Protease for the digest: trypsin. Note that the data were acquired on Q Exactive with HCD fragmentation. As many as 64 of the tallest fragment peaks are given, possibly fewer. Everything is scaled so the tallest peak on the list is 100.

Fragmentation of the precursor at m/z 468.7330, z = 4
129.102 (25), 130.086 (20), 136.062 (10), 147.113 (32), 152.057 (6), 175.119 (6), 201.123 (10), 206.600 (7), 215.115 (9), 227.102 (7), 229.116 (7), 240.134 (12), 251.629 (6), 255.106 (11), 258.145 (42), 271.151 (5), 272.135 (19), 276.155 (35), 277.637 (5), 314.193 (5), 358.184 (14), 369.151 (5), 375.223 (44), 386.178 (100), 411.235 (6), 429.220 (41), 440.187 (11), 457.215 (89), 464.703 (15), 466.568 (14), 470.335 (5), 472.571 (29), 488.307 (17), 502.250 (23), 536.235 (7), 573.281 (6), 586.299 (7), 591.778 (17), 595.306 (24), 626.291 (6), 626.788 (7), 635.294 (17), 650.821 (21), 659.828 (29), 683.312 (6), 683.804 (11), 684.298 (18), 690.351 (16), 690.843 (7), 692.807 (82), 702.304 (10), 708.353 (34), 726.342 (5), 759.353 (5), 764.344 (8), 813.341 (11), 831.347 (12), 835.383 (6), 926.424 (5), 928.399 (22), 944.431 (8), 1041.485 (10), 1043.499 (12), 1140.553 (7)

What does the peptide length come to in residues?
A total of 16 residues.

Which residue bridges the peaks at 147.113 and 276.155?
The peaks are 129.042 apart, matching glutamate (E) with residue mass 129.043.

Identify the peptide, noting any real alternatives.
{"DRNAPEERVDSDIVEK": 0.99}

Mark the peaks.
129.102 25 y1-H2O
130.086 20 y1-NH3
136.062 10 none
147.113 32 y1
152.057 6 none
175.119 6 none
201.123 10 none
206.600 7 none
215.115 9 none
227.102 7 internal PE
229.116 7 none
240.134 12 none
251.629 6 none
255.106 11 b2-NH3
258.145 42 y2-H2O
271.151 5 internal RN
272.135 19 b2
276.155 35 y2
277.637 5 b5++
314.193 5 none
358.184 14 a3
369.151 5 b3-NH3
375.223 44 y3
386.178 100 b3
411.235 6 none
429.220 41 a4
440.187 11 b4-NH3
457.215 89 b4
464.703 15 none
466.568 14 none
470.335 5 none
472.571 29 y12+++
488.307 17 y4
502.250 23 none
536.235 7 none
573.281 6 none
586.299 7 y15+++
591.778 17 b10++
595.306 24 y10++
626.291 6 b11-H2O++
626.788 7 b11-H2O++ 13C
635.294 17 b11++
650.821 21 y11-H2O++
659.828 29 y11++
683.312 6 b6
683.804 11 b12-H2O++
684.298 18 b12-NH3++
690.351 16 none
690.843 7 none
692.807 82 b12++
702.304 10 none
708.353 34 y12++
726.342 5 internal PEERVD
759.353 5 none
764.344 8 none
813.341 11 none
831.347 12 none
835.383 6 none
926.424 5 none
928.399 22 none
944.431 8 none
1041.485 10 none
1043.499 12 none
1140.553 7 none

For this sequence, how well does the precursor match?
The calculated m/z equals 468.7328; accordingly, the error equals +0.4 ppm.

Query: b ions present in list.
b2, b3, b4, b5, b6, b10, b11 and b12.

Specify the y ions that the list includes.
y1, y2, y3, y4, y10, y11, y12 and y15.

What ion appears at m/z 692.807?
Assignment for m/z 692.807: b12++, i.e. the first 12 residues (DRNAPEERVDSD), charge 2+.